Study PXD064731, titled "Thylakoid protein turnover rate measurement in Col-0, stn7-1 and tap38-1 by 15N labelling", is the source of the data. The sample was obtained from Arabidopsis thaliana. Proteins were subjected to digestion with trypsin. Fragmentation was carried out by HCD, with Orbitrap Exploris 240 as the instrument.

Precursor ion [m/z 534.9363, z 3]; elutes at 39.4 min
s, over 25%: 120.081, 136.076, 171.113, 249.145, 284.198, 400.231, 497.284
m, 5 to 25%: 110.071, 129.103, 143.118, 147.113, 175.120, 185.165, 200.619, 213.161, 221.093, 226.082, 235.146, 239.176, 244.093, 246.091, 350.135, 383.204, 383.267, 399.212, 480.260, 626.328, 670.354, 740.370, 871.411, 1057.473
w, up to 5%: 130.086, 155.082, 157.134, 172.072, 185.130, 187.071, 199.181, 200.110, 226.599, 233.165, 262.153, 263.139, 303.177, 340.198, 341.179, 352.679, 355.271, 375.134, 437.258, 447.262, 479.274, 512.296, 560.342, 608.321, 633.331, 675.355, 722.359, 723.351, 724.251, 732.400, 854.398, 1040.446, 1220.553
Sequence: VALVYGQ(deam)MNEPPGAR
Conf.: high, 95%
Alternatives: none found
Formula: C70H111N19O22S | Monoisotopic mass: 1601.7872 Da | Mass error: -0.1 ppm | Share of listed intensity explained: 78% | Backbone bonds with an ion: 11 of 14 | From protein: ATP synthase subunit beta, chloroplastic (atpB, P19366) | Species: Arabidopsis thaliana | Observed mass: 1601.787 Da | Residues whose order the peaks leave open: V1-A2, G6-Q7, G13-A14
Peak identities:
175.120: y1
303.177: y3
400.231: y4
200.619: y4++
497.284: y5
249.145: y5++
626.328: y6
740.370: y7
871.411: y8
1057.473: y10
171.113: b2
284.198: b3
383.267: b4
732.400: b7
383.204: y4-NH3
480.260: y5-NH3
608.321: y6-H2O
722.359: y7-H2O
723.351: y7-NH3
1040.446: y10-NH3
143.118: a2
355.271: a4
155.082: int PG
157.134: int AL-CO
185.130: int AL
185.165: int LV-CO
187.071: int GQ(deam)
213.161: int LV
221.093: int YG
226.082: int NE-H2O
235.146: int VY-CO
244.093: int NE
246.091: int MN
263.139: int VY
350.135: int YGQ(deam)
375.134: int Q(deam)MN
447.262: int ALVY
136.076: imm(Y)